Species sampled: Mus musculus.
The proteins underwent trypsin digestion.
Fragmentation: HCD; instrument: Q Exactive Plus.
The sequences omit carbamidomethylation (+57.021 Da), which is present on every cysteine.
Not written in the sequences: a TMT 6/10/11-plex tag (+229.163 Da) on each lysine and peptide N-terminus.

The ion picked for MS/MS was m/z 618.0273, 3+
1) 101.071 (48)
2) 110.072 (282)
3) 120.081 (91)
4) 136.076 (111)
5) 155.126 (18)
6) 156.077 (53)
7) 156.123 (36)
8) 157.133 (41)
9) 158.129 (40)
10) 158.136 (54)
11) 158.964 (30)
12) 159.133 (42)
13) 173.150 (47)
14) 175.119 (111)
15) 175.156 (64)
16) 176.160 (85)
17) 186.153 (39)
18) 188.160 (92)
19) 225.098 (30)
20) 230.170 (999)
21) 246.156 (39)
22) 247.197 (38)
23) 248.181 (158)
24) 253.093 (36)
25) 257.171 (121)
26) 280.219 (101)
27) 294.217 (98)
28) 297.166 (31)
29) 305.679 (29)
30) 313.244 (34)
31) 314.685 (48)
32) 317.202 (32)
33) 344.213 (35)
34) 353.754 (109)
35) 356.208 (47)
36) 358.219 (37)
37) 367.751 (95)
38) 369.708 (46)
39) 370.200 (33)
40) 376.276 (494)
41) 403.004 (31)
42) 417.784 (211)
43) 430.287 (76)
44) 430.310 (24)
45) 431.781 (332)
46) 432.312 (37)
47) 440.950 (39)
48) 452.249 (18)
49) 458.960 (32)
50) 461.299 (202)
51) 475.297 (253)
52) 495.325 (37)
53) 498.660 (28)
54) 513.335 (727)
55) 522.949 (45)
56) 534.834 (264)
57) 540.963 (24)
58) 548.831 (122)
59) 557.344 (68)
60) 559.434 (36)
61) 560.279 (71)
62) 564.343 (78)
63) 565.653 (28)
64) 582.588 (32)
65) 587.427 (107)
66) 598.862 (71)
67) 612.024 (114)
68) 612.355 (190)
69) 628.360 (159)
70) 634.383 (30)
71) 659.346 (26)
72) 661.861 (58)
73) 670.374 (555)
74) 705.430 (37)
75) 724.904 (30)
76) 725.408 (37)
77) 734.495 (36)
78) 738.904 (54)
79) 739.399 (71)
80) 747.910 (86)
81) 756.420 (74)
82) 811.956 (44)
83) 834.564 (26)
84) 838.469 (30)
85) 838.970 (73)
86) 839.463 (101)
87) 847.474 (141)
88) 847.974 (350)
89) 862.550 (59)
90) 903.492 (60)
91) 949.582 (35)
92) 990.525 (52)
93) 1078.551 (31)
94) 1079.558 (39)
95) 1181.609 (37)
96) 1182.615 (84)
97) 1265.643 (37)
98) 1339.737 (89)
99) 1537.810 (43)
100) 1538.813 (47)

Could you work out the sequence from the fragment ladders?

Given a precursor m/z of 618.0273 and a charge of 3+, the neutral mass equals 1851.060 Da.

Series: y; read from: C-terminus; start: water plus a proton (19.018):
y1 376.276: +357.258 = K(+229.16)
y2 513.335: +137.059 = H
y3 628.360: +115.025 = D
y4 756.420: +128.060 = Q
y5 903.492: +147.072 = F
y6 990.525: +87.033 = S
y8 1265.643: +275.118 = a gap that could be F + Q
MH+ - last y ion: 586.42 = K(+229.16) with the terminal +229.16

b ions: N-terminus first, starting mass one proton (1.007):
b1 587.427: +586.420 = K(+229.16) with the terminal +229.16
b2 734.495: +147.068 = F
b3 862.550: +128.055 = Q
b4 949.582: +87.032 = S
b? 1339.737: +390.155 = a gap of unknown composition
(MH+ - H2O) less the final b ion: 494.32 = a gap that could be H + K(+229.16)

Result: KFQSFQDHK, 1851.061 Da (calculated).

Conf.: almost certain
Assigned peaks: imm(Q) = 101.07, imm(H) = 110.07, imm(F) = 120.08, DH-CO internal = 225.10, tag ion = 230.17, DH internal = 253.09, y2++ = 257.17, b1++ = 294.22, y3-H2O++ = 305.68, y3++ = 314.69, b2++ = 367.75, y4-H2O++ = 369.71, y4-NH3++ = 370.20, y1+ = 376.28, b3++ = 431.78, y5++ = 452.25, b4++ = 475.30, y2-H2O+ = 495.33, y2+ = 513.34, b5++ = 548.83, a1+ = 559.43, b1+ = 587.43, precursor-H2O+++ = 612.02, precursor-NH3+++ = 612.36, y3+ = 628.36, b7-NH3++ = 661.86, b7++ = 670.37, b2+ = 734.50, b8++ = 738.90, y4-NH3+ = 739.40, y4+ = 756.42, a3+ = 834.56, b3+ = 862.55, y5+ = 903.49, b4+ = 949.58, y6+ = 990.53, y8+ = 1265.64, b7+ = 1339.74